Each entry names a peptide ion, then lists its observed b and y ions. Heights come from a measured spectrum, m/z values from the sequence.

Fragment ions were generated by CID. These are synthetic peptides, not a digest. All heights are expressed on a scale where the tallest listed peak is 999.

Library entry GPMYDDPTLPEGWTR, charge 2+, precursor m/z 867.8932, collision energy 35
276.17, 20 = y2
286.12, 10 = b3
449.19, 20 = b4
462.25, 20 = y3
480.25, 20 = y8^2+
519.27, 130 = y4
528.78, 20 = y9^2+
564.21, 110 = b5
586.29, 30 = y10^2+
648.31, 30 = y5
679.24, 210 = b6
725.34, 50 = y12^2+
745.36, 999 = y6
776.29, 609 = b7
790.86, 60 = y13^2+
839.38, 310 = y14^2+
858.45, 859 = y7
877.34, 30 = b8
959.49, 40 = y8
990.42, 579 = b9
1056.55, 549 = y9
1087.48, 40 = b10
1171.57, 170 = y10
1216.52, 50 = b11
1273.54, 20 = b12
1286.60, 160 = y11
1449.66, 60 = y12
1560.67, 30 = b14
1580.70, 20 = y13

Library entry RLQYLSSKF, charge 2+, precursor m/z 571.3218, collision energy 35
166.09, 30 = y1
270.19, 20 = b2
294.18, 110 = y2
372.70, 20 = y6^2+
381.21, 100 = y3
398.25, 160 = b3
424.73, 20 = b7^2+
468.25, 120 = y4
488.78, 100 = b8^2+
561.31, 200 = b4
581.33, 20 = y5
674.40, 779 = b5
744.39, 70 = y6
761.43, 599 = b6
848.46, 999 = b7
976.56, 220 = b8
985.54, 10 = y8

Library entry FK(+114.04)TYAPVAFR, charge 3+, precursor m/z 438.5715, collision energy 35
197.12, 20 = y3^2+
295.18, 999 = y5^2+
322.19, 40 = y2
330.70, 30 = y6^2+
363.18, 150 = b5^2+
393.22, 210 = y3
412.23, 150 = y7^2+
461.25, 80 = b7^2+
492.29, 90 = y4
496.76, 30 = b8^2+
589.35, 210 = y5
654.32, 20 = b4
725.36, 310 = b5

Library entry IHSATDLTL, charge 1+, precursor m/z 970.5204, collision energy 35
338.18, 40 = b3
409.22, 30 = b4
510.27, 70 = b5
562.31, 10 = y5
625.29, 410 = b6
633.35, 20 = y6
720.38, 519 = y7
738.38, 999 = b7
839.43, 999 = b8
857.44, 110 = y8